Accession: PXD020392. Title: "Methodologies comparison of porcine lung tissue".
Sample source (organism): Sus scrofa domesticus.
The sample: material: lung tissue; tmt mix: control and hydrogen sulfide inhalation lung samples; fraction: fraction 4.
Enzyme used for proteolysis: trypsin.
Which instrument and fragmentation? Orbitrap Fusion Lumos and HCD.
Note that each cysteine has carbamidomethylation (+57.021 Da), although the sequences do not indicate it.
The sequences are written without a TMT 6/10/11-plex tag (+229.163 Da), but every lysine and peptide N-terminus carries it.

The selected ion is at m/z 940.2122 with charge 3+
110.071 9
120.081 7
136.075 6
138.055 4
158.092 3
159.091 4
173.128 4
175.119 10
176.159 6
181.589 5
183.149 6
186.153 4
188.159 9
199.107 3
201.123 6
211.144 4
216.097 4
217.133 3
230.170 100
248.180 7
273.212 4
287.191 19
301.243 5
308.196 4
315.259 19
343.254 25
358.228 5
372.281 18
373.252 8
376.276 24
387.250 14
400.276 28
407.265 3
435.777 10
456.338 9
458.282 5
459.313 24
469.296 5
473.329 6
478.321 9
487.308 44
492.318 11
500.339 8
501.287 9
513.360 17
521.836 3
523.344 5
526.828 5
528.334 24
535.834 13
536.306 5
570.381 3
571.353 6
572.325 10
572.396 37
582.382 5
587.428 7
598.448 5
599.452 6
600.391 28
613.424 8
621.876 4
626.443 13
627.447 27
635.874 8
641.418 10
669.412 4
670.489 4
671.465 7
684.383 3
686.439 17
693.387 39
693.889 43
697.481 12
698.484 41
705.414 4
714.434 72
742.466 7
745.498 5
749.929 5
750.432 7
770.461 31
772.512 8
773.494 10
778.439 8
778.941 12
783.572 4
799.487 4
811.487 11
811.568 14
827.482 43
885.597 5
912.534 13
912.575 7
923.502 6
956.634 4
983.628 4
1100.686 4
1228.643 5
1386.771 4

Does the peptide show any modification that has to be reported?
Yes (oxidation on M20).

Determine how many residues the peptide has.
Its length is 21 residues.

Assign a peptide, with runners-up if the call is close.
KGEPISAEDLGVSGALTVLM[Oxidation]K
Estimated confidence: 99%
Alternatives: -

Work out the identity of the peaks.
- 230.170: tag ion
- 376.276: y1
- 387.250: b3^2
- 435.777: b4^2
- 459.313: y2-64
- 492.318: b5^2
- 526.828: b6-18^2
- 535.834: b6^2
- 571.353: b7^2
- 572.396: y3-64
- 587.428: b1
- 626.443: b2-18
- 635.874: b8^2
- 671.465: y4-64
- 684.383: b9-18^2
- 693.387: b9^2
- 693.889: b9^2 M+1
- 745.498: a3
- 749.929: b10^2
- 750.432: b10^2 M+1
- 772.512: y5-64
- 773.494: b3
- 778.439: b11^2
- 778.941: b11^2 M+1
- 885.597: y6-64
- 956.634: y7-64
- 983.628: b5
- 1100.686: y9-64